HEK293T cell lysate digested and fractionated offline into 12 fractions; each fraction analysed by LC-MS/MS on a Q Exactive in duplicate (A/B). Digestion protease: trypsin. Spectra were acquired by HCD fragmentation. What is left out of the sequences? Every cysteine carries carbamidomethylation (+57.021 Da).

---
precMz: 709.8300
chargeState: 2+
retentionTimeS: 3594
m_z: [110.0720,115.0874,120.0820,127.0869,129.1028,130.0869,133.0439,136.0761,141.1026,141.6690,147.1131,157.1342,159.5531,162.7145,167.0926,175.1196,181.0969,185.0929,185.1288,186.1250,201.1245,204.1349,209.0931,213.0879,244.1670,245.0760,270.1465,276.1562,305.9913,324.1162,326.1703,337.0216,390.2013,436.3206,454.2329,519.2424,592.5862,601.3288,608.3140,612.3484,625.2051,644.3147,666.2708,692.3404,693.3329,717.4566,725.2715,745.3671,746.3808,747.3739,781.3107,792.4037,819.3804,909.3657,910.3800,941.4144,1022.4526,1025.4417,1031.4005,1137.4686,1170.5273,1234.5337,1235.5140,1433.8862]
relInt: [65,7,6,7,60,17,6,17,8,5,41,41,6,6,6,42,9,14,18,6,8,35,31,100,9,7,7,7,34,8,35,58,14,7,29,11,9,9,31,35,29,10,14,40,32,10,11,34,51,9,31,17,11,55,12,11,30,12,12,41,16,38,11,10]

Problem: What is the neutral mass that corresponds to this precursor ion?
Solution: Computed: 1417.645 Da. Method: (m/z − 1.00728) × 2.

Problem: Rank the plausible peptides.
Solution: LAPDLQDM(ox)EGEGK
Reliability: confident, 99%

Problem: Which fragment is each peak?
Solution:
ion	m/z
y1+ +K	147.11
y2+ +G	204.13
y4+ +GE	390.20
y5+ +E	519.24
y6+ +M(ox)	666.27
y7+ +D	781.31
y8+ +Q	909.37
y9+ +L	1022.45
y10+ +D	1137.47
y11+ +P	1234.53
b2+ +LA	185.13
y1-H2O+	129.10
y1-NH3+	130.09
y2-H2O+	186.13
y11-CH4SO+	1170.53
a2+	157.13
int. PDL	326.17
int. PDLQ	454.23

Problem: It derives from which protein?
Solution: Tetratricopeptide repeat protein 28 (TTC28, Q96AY4), residues 623 to 635.

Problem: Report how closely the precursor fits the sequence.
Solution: Compared with the calculated m/z (709.8270), the error amounts to +4.2 ppm.